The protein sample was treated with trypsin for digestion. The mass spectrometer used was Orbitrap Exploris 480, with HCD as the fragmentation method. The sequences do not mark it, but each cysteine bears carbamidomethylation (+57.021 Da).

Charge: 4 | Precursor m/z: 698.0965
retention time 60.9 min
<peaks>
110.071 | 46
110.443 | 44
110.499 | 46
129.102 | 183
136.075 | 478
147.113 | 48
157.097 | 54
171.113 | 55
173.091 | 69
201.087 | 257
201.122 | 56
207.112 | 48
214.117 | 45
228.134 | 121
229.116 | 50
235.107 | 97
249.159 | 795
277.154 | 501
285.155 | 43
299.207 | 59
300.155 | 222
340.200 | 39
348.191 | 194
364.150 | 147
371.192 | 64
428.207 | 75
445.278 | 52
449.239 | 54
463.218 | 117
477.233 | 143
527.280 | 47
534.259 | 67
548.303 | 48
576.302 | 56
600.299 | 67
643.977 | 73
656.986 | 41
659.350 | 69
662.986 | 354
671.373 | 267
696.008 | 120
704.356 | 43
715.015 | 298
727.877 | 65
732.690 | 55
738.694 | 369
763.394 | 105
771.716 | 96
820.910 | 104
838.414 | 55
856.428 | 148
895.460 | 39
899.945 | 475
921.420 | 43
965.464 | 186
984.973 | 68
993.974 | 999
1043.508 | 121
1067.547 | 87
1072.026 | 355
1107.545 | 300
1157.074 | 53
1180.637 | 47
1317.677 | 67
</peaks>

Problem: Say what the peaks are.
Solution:
y1 +K	147.113
y5	445.278
y7 +PE	671.373
y9 +SH	895.460
y11 +TA	1067.547
y12 +L	1180.637
y13 +H	1317.677
y13^2+	659.350
y14^2+ +H	727.877
y15^2+ +A	763.394
y16^2+ +D	820.910
y17^2+ +A	856.428
y18^2+ +S	899.945
y18^3+	600.299
y19^2+ +M	965.464
y19^3+	643.977
y20^2+ +G	993.974
y20^3+	662.986
y21^2+ +V	1043.508
y21^3+	696.008
y22^2+ +G	1072.026
y22^3+	715.015
y23^2+ +A	1107.545
y23^3+	738.694
y24^2+ +V	1157.074
y24^3+	771.716
y26^3+ +AE	838.414
b2 +IY	277.154
b3 +A	348.191
b4 +E	477.233
b5 +V	576.302
b7 +AG	704.356
y1-H2O	129.102
y2-NH3	201.122
y20-H2O^2+	984.973
a2	249.159
a4	449.239
a5	548.303
int(GV)	157.097
int(VA)	171.113
int(TA)	173.091
int(AE)	201.087
int(YA-CO)	207.112
int(GVG)	214.117
int(VAG)	228.134
int(EV)	229.116
int(YA)	235.107
int(AGVG)	285.155
int(AEV)	300.155
int(YAE)	364.150
int(AEVA)	371.192
int(YAEV)	463.218
Imm-H	110.071
Imm-Y	136.075

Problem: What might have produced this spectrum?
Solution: IYAEVAGVGMSADAHHLTASHPEGLGAK (confidence 99%)

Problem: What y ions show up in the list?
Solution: y1, y5, y7, y9, y11, y12, y13, y14, y15, y16, y17, y18, y19, y20, y21, y22, y23, y24 and y26.

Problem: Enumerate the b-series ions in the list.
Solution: b2, b3, b4, b5 and b7.

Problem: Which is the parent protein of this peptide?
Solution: 3-oxoacyl-[acyl-carrier-protein] synthase 2 (BT_3358, Q8A2E7, Bacteroides thetaiotaomicron), residues 256 to 283 (not unique: other genes encoding it, 5).

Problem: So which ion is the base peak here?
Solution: The ion at m/z 993.974 is y20^2+, corresponding to the last 20 residues (GMSADAHHLTASHPEGLGAK), charge 2+.